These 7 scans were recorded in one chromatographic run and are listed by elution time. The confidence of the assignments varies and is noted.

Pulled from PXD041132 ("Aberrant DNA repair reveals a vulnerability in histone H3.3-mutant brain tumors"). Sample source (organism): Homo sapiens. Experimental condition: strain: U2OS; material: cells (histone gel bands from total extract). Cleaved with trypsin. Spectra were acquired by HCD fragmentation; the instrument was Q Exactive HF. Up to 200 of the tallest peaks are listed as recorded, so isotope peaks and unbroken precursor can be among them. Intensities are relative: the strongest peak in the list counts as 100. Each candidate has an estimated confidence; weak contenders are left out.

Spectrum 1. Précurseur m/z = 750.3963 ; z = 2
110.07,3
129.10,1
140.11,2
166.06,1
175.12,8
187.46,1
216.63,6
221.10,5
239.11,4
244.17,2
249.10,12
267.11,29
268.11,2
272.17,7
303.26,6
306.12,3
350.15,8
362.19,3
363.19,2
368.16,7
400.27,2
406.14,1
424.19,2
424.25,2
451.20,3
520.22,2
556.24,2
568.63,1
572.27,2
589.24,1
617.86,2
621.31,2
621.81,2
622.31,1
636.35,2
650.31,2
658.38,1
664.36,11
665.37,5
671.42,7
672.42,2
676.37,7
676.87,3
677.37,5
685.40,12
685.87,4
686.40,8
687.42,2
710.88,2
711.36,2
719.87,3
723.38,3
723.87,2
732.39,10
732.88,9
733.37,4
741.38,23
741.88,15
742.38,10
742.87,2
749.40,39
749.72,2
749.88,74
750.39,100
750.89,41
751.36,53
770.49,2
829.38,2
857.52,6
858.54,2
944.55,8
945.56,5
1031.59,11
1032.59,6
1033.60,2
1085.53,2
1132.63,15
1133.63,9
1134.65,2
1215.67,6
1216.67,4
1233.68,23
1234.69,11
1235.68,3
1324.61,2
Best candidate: EHTTSSSVSK[+56.0262]KPR [80%]; else EHTTSSSVSKK[+56.0262]PR [5%]
The site of the modification is ambiguous.
Peak assignments (best match):
- 175.12: y1
- 272.17: y2
- 400.27: y3
- 671.42: y5
- 770.49: y6
- 857.52: y7
- 944.55: y8
- 1031.59: y9
- 1132.63: y10
- 1233.68: y11
- 267.11: b2
- 368.16: b3
- 556.24: b5
- 1215.67: y11-H2O
- 249.10: b2-H2O
- 350.15: b3-H2O
- 451.20: b4-H2O
- 239.11: a2
- 110.07: H immonium
- 268.11: b2 13C
- 672.42: y5 13C
- 945.56: y8 13C
- 1032.59: y9 13C
- 1033.60: y9 13C2
- 1133.63: y10 13C
- 1216.67: y11-H2O 13C
- 1234.69: y11 13C
- 1235.68: y11 13C2

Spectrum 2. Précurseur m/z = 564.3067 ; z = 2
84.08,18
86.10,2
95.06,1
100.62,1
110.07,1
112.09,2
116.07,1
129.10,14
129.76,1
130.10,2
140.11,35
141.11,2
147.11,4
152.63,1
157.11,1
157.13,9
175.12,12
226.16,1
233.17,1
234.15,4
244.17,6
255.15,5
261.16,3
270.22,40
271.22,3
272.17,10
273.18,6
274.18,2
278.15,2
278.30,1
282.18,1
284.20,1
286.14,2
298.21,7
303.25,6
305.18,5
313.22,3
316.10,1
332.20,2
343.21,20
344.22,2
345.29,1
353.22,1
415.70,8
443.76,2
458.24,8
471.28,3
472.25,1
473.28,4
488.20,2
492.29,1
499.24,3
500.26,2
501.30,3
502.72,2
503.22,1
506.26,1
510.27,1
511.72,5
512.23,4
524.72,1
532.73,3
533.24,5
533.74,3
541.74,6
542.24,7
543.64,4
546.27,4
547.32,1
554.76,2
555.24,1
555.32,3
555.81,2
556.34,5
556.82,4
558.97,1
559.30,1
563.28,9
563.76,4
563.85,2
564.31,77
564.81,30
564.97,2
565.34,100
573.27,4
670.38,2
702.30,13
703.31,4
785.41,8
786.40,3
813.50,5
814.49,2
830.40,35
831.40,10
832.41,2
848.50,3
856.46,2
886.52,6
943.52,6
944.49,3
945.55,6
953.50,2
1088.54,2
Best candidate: K[+56.0262]IKEDDAPR [40%]
Peak assignments:
- 175.12: y1
- 272.17: y2
- 343.21: y3
- 458.24: y4
- 573.27: y5
- 702.30: y6
- 830.40: y7
- 415.70: y7^2
- 472.25: y8^2
- 298.21: b2
- 670.38: b5
- 785.41: b6
- 953.50: b8
- 157.11: y1-H2O
- 255.15: y2-NH3
- 157.13: a1
- 270.22: a2
- 564.31: p^2
- 488.20: KEDD internal
- 84.08: K-NH3 immonium
- 86.10: L/I immonium
- 112.09: R-NH3 immonium
- 271.22: a2 13C
- 344.22: y3 13C
- 564.81: p^2 13C
- 703.31: y6 13C
- 786.40: b6 13C
- 831.40: y7 13C
- 832.41: y7 13C2

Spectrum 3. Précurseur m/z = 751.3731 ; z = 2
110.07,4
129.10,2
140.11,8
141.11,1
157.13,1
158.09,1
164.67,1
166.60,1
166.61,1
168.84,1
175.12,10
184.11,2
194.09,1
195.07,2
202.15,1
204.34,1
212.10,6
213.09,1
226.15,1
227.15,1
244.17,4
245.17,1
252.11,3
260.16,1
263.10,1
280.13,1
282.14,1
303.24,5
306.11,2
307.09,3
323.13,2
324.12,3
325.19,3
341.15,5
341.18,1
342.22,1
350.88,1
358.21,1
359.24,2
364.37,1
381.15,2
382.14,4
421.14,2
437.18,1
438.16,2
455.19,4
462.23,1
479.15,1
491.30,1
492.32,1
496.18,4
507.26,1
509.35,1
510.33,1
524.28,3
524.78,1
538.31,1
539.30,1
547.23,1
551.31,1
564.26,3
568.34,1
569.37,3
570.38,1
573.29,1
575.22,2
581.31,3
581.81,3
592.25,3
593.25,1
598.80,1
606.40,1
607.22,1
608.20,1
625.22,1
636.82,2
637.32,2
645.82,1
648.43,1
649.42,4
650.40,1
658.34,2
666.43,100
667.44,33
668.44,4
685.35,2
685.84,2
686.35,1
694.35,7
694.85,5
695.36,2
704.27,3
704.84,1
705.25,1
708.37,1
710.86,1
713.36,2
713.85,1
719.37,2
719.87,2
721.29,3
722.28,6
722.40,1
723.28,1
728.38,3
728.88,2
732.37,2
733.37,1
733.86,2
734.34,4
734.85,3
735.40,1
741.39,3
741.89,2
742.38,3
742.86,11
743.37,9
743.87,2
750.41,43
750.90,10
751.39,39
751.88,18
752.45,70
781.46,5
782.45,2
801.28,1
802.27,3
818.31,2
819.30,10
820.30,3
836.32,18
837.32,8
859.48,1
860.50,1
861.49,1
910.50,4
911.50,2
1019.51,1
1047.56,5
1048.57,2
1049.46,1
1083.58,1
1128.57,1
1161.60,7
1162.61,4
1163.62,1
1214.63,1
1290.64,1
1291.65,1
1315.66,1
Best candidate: NPENHEDPPLK[+56.0262]R [90%]
Peak assignments:
- 175.12: y1
- 359.24: y2
- 569.37: y4
- 666.43: y5
- 781.46: y6
- 910.50: y7
- 1047.56: y8
- 524.28: y8^2
- 1161.60: y9
- 581.31: y9^2
- 1290.64: y10
- 645.82: y10^2
- 694.35: y11^2
- 212.10: b2
- 341.15: b3
- 455.19: b4
- 592.25: b5
- 721.29: b6
- 836.32: b7
- 158.09: y1-NH3
- 342.22: y2-NH3
- 636.82: y10-H2O^2
- 637.32: y10-NH3^2
- 685.35: y11-H2O^2
- 685.84: y11-NH3^2
- 194.09: b2-H2O
- 195.07: b2-NH3
- 323.13: b3-H2O
- 324.12: b3-NH3
- 437.18: b4-H2O
- 438.16: b4-NH3
- 575.22: b5-NH3
- 704.27: b6-NH3
- 818.31: b7-H2O
- 819.30: b7-NH3
- 184.11: a2
- 564.26: a5
- 742.38: p-H2O^2
- 742.86: p-NH3^2
- 213.09: DP internal
- 252.11: NH internal
- 381.15: ENH internal
- 382.14: HED internal
- 492.32: PPLK[+56.0262] internal
- 496.18: NHED internal
- 722.28: PENHED internal
- 110.07: H immonium
- 524.78: y8^2 13C
- 570.38: y4 13C
- 581.81: y9^2 13C
- 593.25: b5 13C
- 667.44: y5 13C
- 668.44: y5 13C2
- 686.35: y11-NH3^2 13C
- 694.85: y11^2 13C
- 695.36: y11^2 13C2
- 723.28: PENHED internal 13C
- 743.37: p-NH3^2 13C
- 743.87: p-NH3^2 13C2
- 820.30: b7-NH3 13C
- 837.32: b7 13C
- 911.50: y7 13C
- 1048.57: y8 13C
- 1162.61: y9 13C
- 1163.62: y9 13C2
- 1291.65: y10 13C

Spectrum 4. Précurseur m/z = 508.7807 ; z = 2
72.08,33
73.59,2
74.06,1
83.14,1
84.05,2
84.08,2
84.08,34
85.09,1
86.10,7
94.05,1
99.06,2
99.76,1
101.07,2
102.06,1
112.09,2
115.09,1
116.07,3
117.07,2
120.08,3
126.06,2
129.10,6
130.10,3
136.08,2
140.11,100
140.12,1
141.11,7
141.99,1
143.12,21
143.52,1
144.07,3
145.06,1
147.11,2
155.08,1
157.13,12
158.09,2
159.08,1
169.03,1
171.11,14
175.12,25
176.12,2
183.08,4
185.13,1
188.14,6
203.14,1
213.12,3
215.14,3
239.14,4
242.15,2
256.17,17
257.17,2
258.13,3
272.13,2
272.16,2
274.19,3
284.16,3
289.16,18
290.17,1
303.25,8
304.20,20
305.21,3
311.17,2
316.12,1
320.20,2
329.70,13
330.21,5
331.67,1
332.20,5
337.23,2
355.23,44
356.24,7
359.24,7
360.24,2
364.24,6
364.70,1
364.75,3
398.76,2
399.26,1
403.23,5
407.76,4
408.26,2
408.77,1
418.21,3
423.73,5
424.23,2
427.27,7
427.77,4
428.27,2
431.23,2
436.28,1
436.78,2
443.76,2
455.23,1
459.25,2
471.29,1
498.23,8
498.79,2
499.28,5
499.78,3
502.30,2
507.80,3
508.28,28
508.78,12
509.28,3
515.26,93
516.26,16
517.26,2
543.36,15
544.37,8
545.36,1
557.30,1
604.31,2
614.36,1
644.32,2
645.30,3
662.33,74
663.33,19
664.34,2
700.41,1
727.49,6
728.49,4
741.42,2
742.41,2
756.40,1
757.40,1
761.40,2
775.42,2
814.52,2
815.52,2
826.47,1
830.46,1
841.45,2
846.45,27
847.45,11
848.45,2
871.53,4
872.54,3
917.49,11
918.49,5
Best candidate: VAK[+56.0262]FPENR [90%]
Peak assignments:
- 175.12: y1
- 289.16: y2
- 418.21: y3
- 515.26: y4
- 258.13: y4^2
- 662.33: y5
- 331.67: y5^2
- 846.45: y6
- 423.73: y6^2
- 917.49: y7
- 459.25: y7^2
- 171.11: b2
- 355.23: b3
- 502.30: b4
- 364.70: b6^2
- 158.09: y1-NH3
- 272.13: y2-NH3
- 498.23: y4-NH3
- 644.32: y5-H2O
- 645.30: y5-NH3
- 337.23: b3-H2O
- 143.12: a2
- 499.78: p-H2O^2
- 508.78: p^2
- 256.17: AK[+56.0262] internal
- 304.20: K[+56.0262]F-CO internal
- 332.20: K[+56.0262]F internal
- 403.23: AK[+56.0262]F internal
- 72.08: V immonium
- 84.05: E-H2O immonium
- 102.06: E immonium
- 112.09: R-NH3 immonium
- 120.08: F immonium
- 176.12: y1 13C
- 257.17: AK[+56.0262] internal 13C
- 290.17: y2 13C
- 305.21: K[+56.0262]F-CO internal 13C
- 356.24: b3 13C
- 424.23: y6^2 13C
- 516.26: y4 13C
- 517.26: y4 13C2
- 663.33: y5 13C
- 664.34: y5 13C2
- 847.45: y6 13C
- 848.45: y6 13C2
- 918.49: y7 13C

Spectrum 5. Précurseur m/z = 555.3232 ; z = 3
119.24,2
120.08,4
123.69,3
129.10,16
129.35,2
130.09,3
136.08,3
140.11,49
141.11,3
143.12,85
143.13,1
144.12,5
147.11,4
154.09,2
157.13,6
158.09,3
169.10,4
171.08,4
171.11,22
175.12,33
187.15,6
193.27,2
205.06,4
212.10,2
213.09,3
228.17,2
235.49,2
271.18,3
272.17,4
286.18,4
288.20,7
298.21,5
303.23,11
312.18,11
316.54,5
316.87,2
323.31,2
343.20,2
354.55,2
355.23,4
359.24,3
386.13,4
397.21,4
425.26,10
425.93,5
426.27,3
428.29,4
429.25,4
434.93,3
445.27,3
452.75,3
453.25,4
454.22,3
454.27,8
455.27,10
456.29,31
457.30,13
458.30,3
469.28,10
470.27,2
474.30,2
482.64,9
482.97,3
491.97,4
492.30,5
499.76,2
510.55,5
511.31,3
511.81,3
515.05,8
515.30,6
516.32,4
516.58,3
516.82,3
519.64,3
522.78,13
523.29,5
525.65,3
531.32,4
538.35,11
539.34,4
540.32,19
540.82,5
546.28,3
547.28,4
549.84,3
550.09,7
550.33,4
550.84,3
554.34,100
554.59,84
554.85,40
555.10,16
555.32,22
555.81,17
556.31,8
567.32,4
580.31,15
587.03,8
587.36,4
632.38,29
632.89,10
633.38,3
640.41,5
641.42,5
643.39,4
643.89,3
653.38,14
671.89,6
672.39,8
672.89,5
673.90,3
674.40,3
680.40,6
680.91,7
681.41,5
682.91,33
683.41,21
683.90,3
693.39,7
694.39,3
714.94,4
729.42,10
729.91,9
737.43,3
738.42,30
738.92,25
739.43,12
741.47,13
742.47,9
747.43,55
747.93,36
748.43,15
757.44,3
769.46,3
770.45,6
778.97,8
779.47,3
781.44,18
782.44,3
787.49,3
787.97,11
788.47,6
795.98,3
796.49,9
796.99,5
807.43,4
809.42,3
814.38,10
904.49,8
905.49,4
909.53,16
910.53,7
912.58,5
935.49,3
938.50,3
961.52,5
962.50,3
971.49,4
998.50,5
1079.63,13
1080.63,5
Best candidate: GLETK[+56.0262]GIKQDLIHR [90%]
Peak assignments:
- 175.12: y1
- 312.18: y2
- 425.26: y3
- 538.35: y4
- 653.38: y5
- 781.44: y6
- 909.53: y7
- 455.27: y7^2
- 1079.63: y9
- 540.32: y9^2
- 632.38: y10^2
- 682.91: y11^2
- 747.43: y12^2
- 171.11: b2
- 158.09: y1-NH3
- 738.42: y12-H2O^2
- 567.32: b5-H2O
- 143.12: a2
- 286.18: TK[+56.0262] internal
- 343.20: TK[+56.0262]G internal
- 355.23: K[+56.0262]GI internal
- 144.12: a2 13C
- 426.27: y3 13C
- 540.82: y9^2 13C
- 632.89: y10^2 13C
- 633.38: y10^2 13C2
- 683.41: y11^2 13C
- 738.92: y12-H2O^2 13C
- 739.43: y12-H2O^2 13C2
- 747.93: y12^2 13C
- 748.43: y12^2 13C2
- 782.44: y6 13C
- 910.53: y7 13C
- 1080.63: y9 13C

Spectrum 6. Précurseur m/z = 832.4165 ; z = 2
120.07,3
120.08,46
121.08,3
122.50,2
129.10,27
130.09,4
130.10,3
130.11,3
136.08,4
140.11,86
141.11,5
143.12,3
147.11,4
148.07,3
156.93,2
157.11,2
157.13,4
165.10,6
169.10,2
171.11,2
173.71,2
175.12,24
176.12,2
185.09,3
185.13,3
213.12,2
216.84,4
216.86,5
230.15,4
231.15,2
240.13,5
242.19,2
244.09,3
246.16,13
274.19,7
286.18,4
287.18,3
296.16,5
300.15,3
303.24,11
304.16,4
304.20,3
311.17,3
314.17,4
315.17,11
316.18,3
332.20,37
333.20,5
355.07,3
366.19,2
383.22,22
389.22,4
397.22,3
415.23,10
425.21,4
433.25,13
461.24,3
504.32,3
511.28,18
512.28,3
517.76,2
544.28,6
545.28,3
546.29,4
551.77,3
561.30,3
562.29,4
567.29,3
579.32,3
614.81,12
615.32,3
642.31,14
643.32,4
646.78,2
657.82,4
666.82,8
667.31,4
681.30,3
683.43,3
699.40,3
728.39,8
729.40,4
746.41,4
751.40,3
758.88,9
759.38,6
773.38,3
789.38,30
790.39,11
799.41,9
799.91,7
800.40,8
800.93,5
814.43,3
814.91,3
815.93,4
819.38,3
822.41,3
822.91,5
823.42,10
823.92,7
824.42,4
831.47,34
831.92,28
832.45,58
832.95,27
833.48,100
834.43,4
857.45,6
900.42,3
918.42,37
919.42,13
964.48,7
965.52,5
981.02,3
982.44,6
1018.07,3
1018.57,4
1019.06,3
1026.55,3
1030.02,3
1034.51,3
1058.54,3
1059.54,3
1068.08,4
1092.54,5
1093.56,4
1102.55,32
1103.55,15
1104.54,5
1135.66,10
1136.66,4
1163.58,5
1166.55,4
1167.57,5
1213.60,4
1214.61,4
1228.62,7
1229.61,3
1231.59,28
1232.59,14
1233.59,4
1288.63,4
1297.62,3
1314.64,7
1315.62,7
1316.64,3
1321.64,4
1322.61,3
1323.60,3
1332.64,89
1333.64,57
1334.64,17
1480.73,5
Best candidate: FK[+56.0262]TEK[+56.0262]EFMQHAR [90%]
Peak assignments:
- 175.12: y1
- 246.16: y2
- 383.22: y3
- 511.28: y4
- 642.31: y5
- 789.38: y6
- 918.42: y7
- 1102.55: y8
- 551.77: y8^2
- 1231.59: y9
- 1332.64: y10
- 666.82: y10^2
- 758.88: y11^2
- 332.20: b2
- 433.25: b3
- 562.29: b4
- 746.41: b5
- 157.11: y1-H2O
- 366.19: y3-NH3
- 900.42: y7-H2O
- 1314.64: y10-H2O
- 1315.62: y10-NH3
- 657.82: y10-H2O^2
- 315.17: b2-NH3
- 415.23: b3-H2O
- 544.28: b4-H2O
- 728.39: b5-H2O
- 857.45: b6-H2O
- 304.20: a2
- 823.42: p-H2O^2
- 286.18: K[+56.0262]T internal
- 296.16: EK[+56.0262]-H2O internal
- 314.17: EK[+56.0262] internal
- 461.24: K[+56.0262]EF internal
- 120.08: F immonium
- 121.08: F immonium 13C
- 176.12: y1 13C
- 316.18: b2-NH3 13C
- 333.20: b2 13C
- 512.28: y4 13C
- 545.28: b4-H2O 13C
- 729.40: b5-H2O 13C
- 759.38: y11^2 13C
- 790.39: y6 13C
- 823.92: p-H2O^2 13C
- 824.42: p-H2O^2 13C2
- 919.42: y7 13C
- 1103.55: y8 13C
- 1232.59: y9 13C
- 1333.64: y10 13C
- 1334.64: y10 13C2

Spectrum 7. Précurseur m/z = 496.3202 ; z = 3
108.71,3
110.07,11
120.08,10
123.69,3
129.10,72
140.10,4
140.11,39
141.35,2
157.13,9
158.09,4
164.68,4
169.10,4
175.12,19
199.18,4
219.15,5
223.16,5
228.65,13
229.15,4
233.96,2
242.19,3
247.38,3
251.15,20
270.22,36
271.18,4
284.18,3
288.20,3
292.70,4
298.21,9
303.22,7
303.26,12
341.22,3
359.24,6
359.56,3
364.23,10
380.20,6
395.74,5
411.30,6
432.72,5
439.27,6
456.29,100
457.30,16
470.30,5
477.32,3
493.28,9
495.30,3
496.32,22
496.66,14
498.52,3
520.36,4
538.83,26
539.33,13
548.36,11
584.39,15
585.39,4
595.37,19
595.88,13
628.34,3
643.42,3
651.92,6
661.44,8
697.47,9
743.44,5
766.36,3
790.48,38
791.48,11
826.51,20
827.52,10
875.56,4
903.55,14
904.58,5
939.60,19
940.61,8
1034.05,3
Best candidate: K[+56.0262]LIHLEIKPAIR [80%]; else [+56.0262]-KLIHLEIKPAIR [10%]
The site of the modification is ambiguous.
Peak assignments (best match):
- 175.12: y1
- 288.20: y2
- 359.24: y3
- 456.29: y4
- 228.65: y4^2
- 584.39: y5
- 292.70: y5^2
- 697.47: y6
- 826.51: y7
- 939.60: y8
- 470.30: y8^2
- 538.83: y9^2
- 359.56: y9^3
- 595.37: y10^2
- 651.92: y11^2
- 298.21: b2
- 411.30: b3
- 548.36: b4
- 661.44: b5
- 790.48: b6
- 395.74: b6^2
- 903.55: b7
- 158.09: y1-NH3
- 271.18: y2-NH3
- 439.27: y4-NH3
- 284.18: y5-NH3^2
- 643.42: b5-H2O
- 157.13: a1
- 270.22: a2
- 496.32: p^3
- 169.10: PA internal
- 223.16: IH-CO internal
- 242.19: IK internal
- 251.15: IH internal
- 364.23: LIH internal
- 380.20: HLE internal
- 477.32: LIHL internal
- 493.28: IHLE internal
- 110.07: H immonium
- 229.15: y4^2 13C
- 457.30: y4 13C
- 496.66: p^3 13C
- 539.33: y9^2 13C
- 791.48: b6 13C
- 827.52: y7 13C
- 940.61: y8 13C